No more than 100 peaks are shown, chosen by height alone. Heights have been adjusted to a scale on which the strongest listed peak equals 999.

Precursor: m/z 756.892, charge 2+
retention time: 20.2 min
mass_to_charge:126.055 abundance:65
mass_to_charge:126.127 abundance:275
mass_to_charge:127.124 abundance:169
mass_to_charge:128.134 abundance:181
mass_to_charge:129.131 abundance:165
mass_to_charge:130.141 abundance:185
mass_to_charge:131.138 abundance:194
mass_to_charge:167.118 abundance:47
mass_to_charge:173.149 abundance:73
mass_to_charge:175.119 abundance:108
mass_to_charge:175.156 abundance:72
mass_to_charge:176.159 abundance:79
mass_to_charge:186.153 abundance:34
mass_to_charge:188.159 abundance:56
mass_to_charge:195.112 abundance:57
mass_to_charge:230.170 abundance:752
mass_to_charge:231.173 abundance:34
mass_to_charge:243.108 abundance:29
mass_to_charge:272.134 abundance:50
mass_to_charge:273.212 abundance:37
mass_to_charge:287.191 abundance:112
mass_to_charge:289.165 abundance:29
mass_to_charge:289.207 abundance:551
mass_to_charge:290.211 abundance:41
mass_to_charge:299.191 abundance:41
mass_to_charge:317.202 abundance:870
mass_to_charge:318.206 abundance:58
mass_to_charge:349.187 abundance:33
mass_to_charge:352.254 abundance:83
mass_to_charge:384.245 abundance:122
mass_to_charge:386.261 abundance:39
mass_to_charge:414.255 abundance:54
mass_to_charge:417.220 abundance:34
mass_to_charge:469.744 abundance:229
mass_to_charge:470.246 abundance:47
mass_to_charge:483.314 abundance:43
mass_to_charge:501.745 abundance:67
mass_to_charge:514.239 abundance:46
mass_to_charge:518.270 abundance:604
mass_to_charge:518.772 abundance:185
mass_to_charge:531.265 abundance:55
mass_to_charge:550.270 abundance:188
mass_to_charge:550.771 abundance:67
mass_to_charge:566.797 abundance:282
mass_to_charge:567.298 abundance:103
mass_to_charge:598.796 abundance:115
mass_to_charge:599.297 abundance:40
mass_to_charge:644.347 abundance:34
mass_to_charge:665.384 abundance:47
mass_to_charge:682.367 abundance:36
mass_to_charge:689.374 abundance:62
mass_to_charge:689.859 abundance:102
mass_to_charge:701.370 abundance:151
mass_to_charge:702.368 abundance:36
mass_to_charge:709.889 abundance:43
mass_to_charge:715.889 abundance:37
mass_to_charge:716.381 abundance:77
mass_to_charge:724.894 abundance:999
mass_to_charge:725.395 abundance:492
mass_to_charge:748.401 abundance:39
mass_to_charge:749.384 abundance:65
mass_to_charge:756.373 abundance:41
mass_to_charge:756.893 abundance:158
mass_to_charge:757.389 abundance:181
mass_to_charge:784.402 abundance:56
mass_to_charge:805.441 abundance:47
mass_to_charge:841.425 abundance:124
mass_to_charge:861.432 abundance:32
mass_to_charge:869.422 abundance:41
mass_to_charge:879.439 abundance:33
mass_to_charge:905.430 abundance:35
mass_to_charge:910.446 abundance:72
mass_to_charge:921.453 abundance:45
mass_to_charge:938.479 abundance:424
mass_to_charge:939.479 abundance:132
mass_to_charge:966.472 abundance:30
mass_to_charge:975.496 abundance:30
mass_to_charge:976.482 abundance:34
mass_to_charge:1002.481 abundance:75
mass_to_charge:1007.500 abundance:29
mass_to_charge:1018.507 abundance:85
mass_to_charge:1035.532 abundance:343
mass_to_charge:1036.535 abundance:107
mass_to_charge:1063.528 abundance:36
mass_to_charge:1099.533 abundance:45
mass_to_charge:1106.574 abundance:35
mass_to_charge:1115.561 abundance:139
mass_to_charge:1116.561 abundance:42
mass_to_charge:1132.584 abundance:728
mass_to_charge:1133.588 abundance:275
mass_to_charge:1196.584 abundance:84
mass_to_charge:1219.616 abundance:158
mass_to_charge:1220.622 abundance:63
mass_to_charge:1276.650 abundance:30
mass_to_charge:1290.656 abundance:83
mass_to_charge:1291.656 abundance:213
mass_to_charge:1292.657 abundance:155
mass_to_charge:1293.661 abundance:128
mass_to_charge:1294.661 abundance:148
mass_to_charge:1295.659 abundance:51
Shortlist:
  (tmt)-SPPPGM(ox)GLNQNR, very strong
PTMs: a TMT 6/10/11-plex tag on the N-terminus and oxidation on M6 | Elemental formula: C60[13C]4H106N19[15N]O20S | Monoisotopic mass: 1511.7718 Da | Share of listed intensity explained: 77% | Bonds covered: 11 of 11 | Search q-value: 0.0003
Explained peaks:
724.894 precursor-CH4SO(2+)
317.202 b1
230.170 tag ion
1132.584 y11-CH4SO
518.270 y10-CH4SO(2+)
289.207 a1
725.395 precursor-CH4SO(2+) 13C
938.479 y9-CH4SO
1035.532 y10-CH4SO
566.797 y11-CH4SO(2+)
126.127 tag reporter
1133.588 y11-CH4SO 13C
469.744 y9-CH4SO(2+)
131.138 tag reporter
550.270 y10(2+)
518.772 y10-CH4SO(2+) 13C
130.141 tag reporter
128.134 tag reporter
757.389 precursor(2+) 13C
127.124 tag reporter
129.131 tag reporter
756.893 precursor(2+)
701.370 y6
939.479 y9-CH4SO 13C
841.425 y8-CH4SO
598.796 y11(2+)
175.119 y1
1036.535 y10-CH4SO 13C
567.298 y11-CH4SO(2+) 13C
1196.584 y11
1002.481 y9
501.745 y9(2+)
550.771 y10(2+) 13C
318.206 b1 13C
784.402 y7-CH4SO
531.265 y4
414.255 b2
272.134 y2-NH3
470.246 y9-CH4SO(2+) 13C
805.441 b7-CH4SO
665.384 b5
514.239 y4-NH3
1099.533 y10
483.314 a3
290.211 a1 13C
599.297 y11(2+) 13C
386.261 a2
702.368 y6 13C
905.430 y8
417.220 y3
231.173 tag ion 13C
644.347 y5
349.187 int. PPPG
289.165 y2

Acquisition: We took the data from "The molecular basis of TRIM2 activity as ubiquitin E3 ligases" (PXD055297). The study's record names Homo sapiens and Mus musculus. The sample: method: TMT isobaric labelling, high pH reversed-phase fractionation, nanoLC-MS/MS DDA; fraction: fraction 10. Peptides were produced with trypsin as the protease. The peptide ions were fragmented by HCD.